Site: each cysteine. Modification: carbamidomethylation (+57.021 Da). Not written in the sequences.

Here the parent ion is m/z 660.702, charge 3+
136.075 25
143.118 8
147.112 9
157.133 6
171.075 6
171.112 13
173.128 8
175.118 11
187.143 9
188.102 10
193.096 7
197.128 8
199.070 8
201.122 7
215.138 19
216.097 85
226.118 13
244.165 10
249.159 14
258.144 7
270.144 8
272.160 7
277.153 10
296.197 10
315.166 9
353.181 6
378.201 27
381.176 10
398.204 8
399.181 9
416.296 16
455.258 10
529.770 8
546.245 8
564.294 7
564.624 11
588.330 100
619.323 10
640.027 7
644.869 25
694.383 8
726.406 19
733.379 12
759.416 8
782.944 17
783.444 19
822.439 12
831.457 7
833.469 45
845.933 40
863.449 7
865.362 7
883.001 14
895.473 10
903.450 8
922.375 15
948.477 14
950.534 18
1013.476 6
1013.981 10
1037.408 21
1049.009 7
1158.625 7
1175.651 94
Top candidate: TNVTLYIPQKQYDKIR (prob. 99%)
Chemical formula: C90H146N24O26
Intensity explained: 65%
Cleavages seen: 11 of 15
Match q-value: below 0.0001
Source protein: DUF4097 domain-containing protein (BATR1942_15440, A0ABM5M1I2)
Measured neutral mass: 1979.084 Da
Labelled peaks: 175.118 (y1) | 416.296 (y3) | 694.383 (y5) | 822.439 (y6) | 950.534 (y7) | 1175.651 (y9) | 588.330 (y9 2+) | 644.869 (y10 2+) | 726.406 (y11 2+) | 782.944 (y12 2+) | 833.469 (y13 2+) | 883.001 (y14 2+) | 216.097 (b2) | 315.166 (b3) | 1158.625 (y9-NH3) | 199.070 (b2-NH3) | 398.204 (b4-H2O) | 188.102 (a2) | 173.128 (VT-CO internal) | 187.143 (TL-CO internal) | 197.128 (TL-H2O internal) | 201.122 (VT internal) | 215.138 (TL internal) | 226.118 (PQ internal) | 249.159 (LY-CO internal) | 277.153 (LY internal) | 378.201 (TLY internal) | 136.075 (imm(Y)) | 783.444 (y12 2+ M+1)

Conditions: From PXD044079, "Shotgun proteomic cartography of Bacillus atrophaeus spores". The sample was prepared from Bacillus atrophaeus ATCC 9372. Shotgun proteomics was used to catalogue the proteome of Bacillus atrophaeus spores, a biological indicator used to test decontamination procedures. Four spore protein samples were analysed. The sample: strain: ATCC 9372; material: spores; extract: SDS-PAGE single band, trypsin digest. The proteins underwent trypsin digestion. Measurements were performed with Q Exactive HF as the instrument.